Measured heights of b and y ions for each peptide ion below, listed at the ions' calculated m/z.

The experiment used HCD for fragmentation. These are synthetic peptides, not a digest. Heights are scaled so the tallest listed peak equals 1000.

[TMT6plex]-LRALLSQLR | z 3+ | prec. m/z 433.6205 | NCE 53
• 175.119 ... 1000 (y1+)
• 250.181 ... 595 (b2++)
• 285.700 ... 190 (b3++)
• 288.203 ... 155 (y2+)
• 343.254 ... 536 (b1+)
• 398.784 ... 83 (b5++)
• 416.262 ... 71 (y3+)
• 442.300 ... 48 (b6++)
• 499.355 ... 83 (b2+)
• 503.294 ... 310 (y4+)
• 570.393 ... 48 (b3+)
• 616.378 ... 119 (y5+)
• 683.477 ... 60 (b4+)
• 729.462 ... 48 (y6+)
• 800.499 ... 48 (y7+)
• 883.593 ... 12 (b6+)

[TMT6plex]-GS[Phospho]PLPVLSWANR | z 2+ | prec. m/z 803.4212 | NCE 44
• 175.119 ... 850 (y1+)
• 287.192 ... 1000 (b1+)
• 289.162 ... 180 (y2+)
• 360.199 ... 230 (y3+)
• 454.190 ... 180 (b2+)
• 546.278 ... 200 (y4+)
• 633.310 ... 240 (y5+)
• 664.327 ... 260 (b4+)
• 746.394 ... 150 (y6+)
• 845.463 ... 90 (y7+)
• 942.516 ... 570 (y8+)
• 1055.600 ... 60 (y9+)
• 1152.652 ... 550 (y10+)

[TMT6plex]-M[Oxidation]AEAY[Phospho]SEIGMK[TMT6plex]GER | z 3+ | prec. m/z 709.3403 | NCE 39
• 175.119 ... 1000 (y1+)
• 304.162 ... 90 (y2+)
• 359.724 ... 150 (y4++)
• 361.183 ... 230 (y3+)
• 377.206 ... 150 (b1+)
• 425.244 ... 140 (y5++)
• 448.243 ... 60 (b2+)
• 453.755 ... 540 (y6++)
• 510.297 ... 940 (y7++)
• 574.818 ... 120 (y8++)
• 577.285 ... 110 (b3+)
• 618.334 ... 170 (y9++)
• 648.322 ... 170 (b4+)
• 718.441 ... 60 (y4+)
• 739.849 ... 50 (y10++)
• 775.368 ... 240 (y11++)
• 839.889 ... 60 (y12++)
• 875.408 ... 490 (y13++)
• 906.503 ... 260 (y6+)
• 976.451 ... 40 (b13++)
• 978.384 ... 50 (b6+)
• 1019.587 ... 50 (y7+)
• 1107.427 ... 60 (b7+)
• 1235.661 ... 40 (y9+)

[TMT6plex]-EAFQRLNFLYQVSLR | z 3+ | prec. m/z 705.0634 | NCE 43
• 175.119 ... 1000 (y1+)
• 288.203 ... 110 (y2+)
• 359.213 ... 700 (b1+)
• 375.235 ... 110 (y3+)
• 430.250 ... 530 (b2+)
• 431.243 ... 190 (b5++)
• 474.303 ... 190 (y4+)
• 487.785 ... 30 (b6++)
• 544.806 ... 270 (b7++)
• 577.318 ... 500 (b3+)
• 602.362 ... 170 (y5+)
• 618.340 ... 430 (b8++)
• 674.882 ... 550 (b9++)
• 704.907 ... 60 (y11++)
• 756.414 ... 290 (b10++)
• 765.425 ... 440 (y6+)
• 820.443 ... 330 (b11++)
• 842.470 ... 40 (y13++)
• 861.478 ... 50 (b5+)
• 869.978 ... 90 (b12++)
• 877.989 ... 170 (y14++)
• 878.509 ... 340 (y7+)
• 1025.578 ... 130 (y8+)
• 1139.621 ... 130 (y9+)
• 1252.705 ... 90 (y10+)

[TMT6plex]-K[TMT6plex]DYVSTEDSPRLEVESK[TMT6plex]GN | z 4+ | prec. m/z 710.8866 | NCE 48
• 133.061 ... 30 (y1+)
• 294.218 ... 60 (b1++)
• 351.731 ... 1000 (b2++)
• 382.211 ... 10 (y5++)
• 433.263 ... 170 (b3++)
• 482.797 ... 70 (b4++)
• 526.313 ... 60 (b5++)
• 547.340 ... 100 (y3+)
• 576.837 ... 20 (b6++)
• 587.428 ... 30 (b1+)
• 617.340 ... 40 (b12+++)
• 634.372 ... 60 (y4+)
• 641.358 ... 30 (b7++)
• 679.385 ... 30 (y10++)
• 698.872 ... 100 (b8++)
• 702.455 ... 90 (b2+)
• 722.901 ... 20 (y11++)
• 742.388 ... 20 (b9++)
• 763.415 ... 40 (y5+)
• 862.483 ... 20 (y6+)
• 865.518 ... 20 (b3+)
• 964.587 ... 20 (b4+)
• 991.526 ... 10 (y7+)
• 1396.736 ... 10 (b8+)

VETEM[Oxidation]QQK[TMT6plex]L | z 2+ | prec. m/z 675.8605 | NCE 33
• 229.118 ... 650 (b2+)
• 330.166 ... 170 (b3+)
• 446.760 ... 240 (y5++)
• 459.209 ... 140 (b4+)
• 489.360 ... 1000 (y2+)
• 561.805 ... 220 (y7++)
• 617.418 ... 780 (y3+)
• 745.477 ... 590 (y4+)
• 892.512 ... 440 (y5+)
• 1122.603 ... 220 (y7+)

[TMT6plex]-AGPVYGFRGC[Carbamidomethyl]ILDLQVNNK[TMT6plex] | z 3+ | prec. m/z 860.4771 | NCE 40
• 120.081 ... 150 (F immonium)
• 301.207 ... 470 (b1+)
• 358.229 ... 390 (b2+)
• 376.276 ... 510 (y1+)
• 455.282 ... 70 (b3+)
• 490.319 ... 320 (y2+)
• 539.306 ... 70 (b8++)
• 554.350 ... 440 (b4+)
• 567.817 ... 20 (b9++)
• 604.362 ... 560 (y3+)
• 647.832 ... 90 (b10++)
• 703.430 ... 350 (y4+)
• 717.413 ... 300 (b5+)
• 760.916 ... 80 (b12++)
• 774.435 ... 290 (b6+)
• 818.429 ... 1000 (b13++)
• 831.489 ... 170 (y5+)
• 874.971 ... 80 (b14++)
• 921.503 ... 180 (b7+)
• 932.009 ... 30 (y14++)
• 939.001 ... 260 (b15++)
• 944.573 ... 370 (y6+)
• 988.535 ... 30 (b16++)
• 1013.541 ... 30 (y15++)
• 1045.556 ... 70 (b17++)
• 1059.600 ... 130 (y7+)
• 1077.604 ... 20 (b8+)
• 1111.601 ... 100 (y17++)
• 1134.626 ... 30 (b9+)
• 1140.112 ... 60 (y18++)
• 1172.684 ... 80 (y8+)
• 1285.768 ... 20 (y9+)
• 1407.740 ... 70 (b11+)
• 1520.824 ... 20 (b12+)
• 1635.851 ... 160 (b13+)

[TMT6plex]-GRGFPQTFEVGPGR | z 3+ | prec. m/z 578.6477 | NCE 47
• 165.100 ... 42 (y3++)
• 175.119 ... 1000 (y1+)
• 222.150 ... 451 (b2++)
• 232.140 ... 113 (y2+)
• 250.661 ... 310 (b3++)
• 287.192 ... 127 (b1+)
• 324.195 ... 169 (b4++)
• 329.193 ... 296 (y3+)
• 372.721 ... 239 (b5++)
• 386.215 ... 916 (y4+)
• 436.751 ... 535 (b6++)
• 443.293 ... 113 (b2+)
• 485.283 ... 930 (y5+)
• 487.274 ... 507 (b7++)
• 500.314 ... 85 (b3+)
• 560.809 ... 296 (b8++)
• 614.326 ... 310 (y6+)
• 625.330 ... 408 (b9++)
• 647.383 ... 99 (b4+)
• 703.375 ... 42 (b11++)
• 744.435 ... 85 (b5+)
• 761.394 ... 253 (y7+)
• 862.442 ... 225 (y8+)
• 872.494 ... 85 (b6+)
• 990.500 ... 56 (y9+)
• 1087.553 ... 155 (y10+)
• 1249.653 ... 42 (b9+)

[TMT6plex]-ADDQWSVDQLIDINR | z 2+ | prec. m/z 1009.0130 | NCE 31
• 175.119 ... 200 (y1+)
• 289.162 ... 67 (y2+)
• 301.207 ... 200 (b1+)
• 402.246 ... 933 (y3+)
• 416.234 ... 800 (b2+)
• 517.273 ... 200 (y4+)
• 531.261 ... 1000 (b3+)
• 630.357 ... 67 (y5+)
• 659.320 ... 200 (b4+)
• 743.441 ... 67 (y6+)
• 845.399 ... 200 (b5+)
• 871.500 ... 600 (y7+)
• 932.431 ... 133 (b6+)
• 986.527 ... 133 (y8+)
• 1031.500 ... 67 (b7+)
• 1146.526 ... 333 (b8+)
• 1172.627 ... 133 (y10+)
• 1486.765 ... 133 (y12+)

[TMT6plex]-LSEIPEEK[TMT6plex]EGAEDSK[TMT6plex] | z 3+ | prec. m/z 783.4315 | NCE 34
• 343.254 ... 470 (b1+)
• 376.276 ... 150 (y1+)
• 430.286 ... 190 (b2+)
• 463.308 ... 1000 (y2+)
• 559.329 ... 950 (b3+)
• 578.335 ... 150 (y3+)
• 661.372 ... 280 (y8++)
• 672.413 ... 650 (b4+)
• 692.908 ... 140 (b8++)
• 707.377 ... 110 (y4+)
• 725.893 ... 230 (y9++)
• 757.429 ... 280 (b9++)
• 769.466 ... 20 (b5+)
• 778.414 ... 80 (y5+)
• 785.940 ... 90 (b10++)
• 790.414 ... 30 (y10++)
• 821.459 ... 80 (b11++)
• 835.436 ... 250 (y6+)
• 838.941 ... 780 (y11++)
• 885.980 ... 80 (b12++)
• 895.483 ... 190 (y12++)
• 898.508 ... 80 (b6+)
• 943.493 ... 360 (b13++)
• 960.004 ... 40 (y13++)
• 964.478 ... 120 (y7+)
• 987.009 ... 20 (b14++)
• 1003.520 ... 260 (y14++)
• 1027.551 ... 60 (b7+)

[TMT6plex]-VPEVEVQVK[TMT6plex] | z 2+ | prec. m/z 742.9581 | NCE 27
• 329.239 ... 1000 (b1+)
• 376.276 ... 130 (y1+)
• 475.344 ... 60 (y2+)
• 555.334 ... 50 (b3+)
• 578.842 ... 140 (y8++)
• 603.403 ... 90 (y3+)
• 654.402 ... 30 (b4+)
• 702.471 ... 70 (y4+)
• 783.445 ... 60 (b5+)
• 831.514 ... 50 (y5+)
• 882.513 ... 30 (b6+)
• 930.582 ... 50 (y6+)
• 1010.572 ... 20 (b7+)
• 1109.640 ... 40 (b8+)
• 1156.677 ... 630 (y8+)

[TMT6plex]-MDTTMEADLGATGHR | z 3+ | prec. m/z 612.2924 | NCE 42
• 175.119 ... 590 (y1+)
• 235.627 ... 40 (y4++)
• 271.146 ... 20 (y5++)
• 299.656 ... 30 (y6++)
• 312.178 ... 90 (y2+)
• 361.211 ... 160 (b1+)
• 369.199 ... 180 (y3+)
• 470.247 ... 280 (y4+)
• 476.238 ... 500 (b2+)
• 541.284 ... 210 (y5+)
• 577.285 ... 370 (b3+)
• 598.306 ... 980 (y6+)
• 678.333 ... 1000 (b4+)
• 711.390 ... 380 (y7+)
• 809.373 ... 420 (b5+)
• 826.417 ... 170 (y8+)
• 897.454 ... 110 (y9+)
• 938.416 ... 190 (b6+)
• 1009.453 ... 60 (b7+)
• 1026.496 ... 70 (y10+)
• 1124.480 ... 170 (b8+)

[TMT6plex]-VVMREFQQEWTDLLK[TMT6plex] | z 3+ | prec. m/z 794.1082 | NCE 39
• 329.239 ... 330 (b1+)
• 358.228 ... 90 (b4++)
• 376.276 ... 1000 (y1+)
• 422.749 ... 80 (b5++)
• 428.307 ... 170 (b2+)
• 489.360 ... 470 (y2+)
• 496.283 ... 40 (b6++)
• 559.348 ... 100 (b3+)
• 560.313 ... 120 (b7++)
• 602.444 ... 540 (y3+)
• 624.342 ... 170 (b8++)
• 688.863 ... 380 (b9++)
• 715.449 ... 20 (b4+)
• 717.471 ... 270 (y4+)
• 768.917 ... 20 (y10++)
• 781.903 ... 120 (b10++)
• 818.518 ... 270 (y5+)
• 832.427 ... 60 (b11++)
• 833.438 ... 20 (y11++)
• 844.491 ... 10 (b5+)
• 889.940 ... 570 (b12++)
• 911.488 ... 20 (y12++)
• 946.482 ... 100 (b13++)
• 977.009 ... 30 (y13++)
• 991.560 ... 30 (b6+)
• 1003.024 ... 30 (b14++)
• 1004.598 ... 140 (y6+)
• 1026.543 ... 70 (y14++)
• 1119.618 ... 40 (b7+)
• 1133.640 ... 40 (y7+)
• 1247.677 ... 20 (b8+)
• 1261.699 ... 20 (y8+)
• 1376.719 ... 50 (b9+)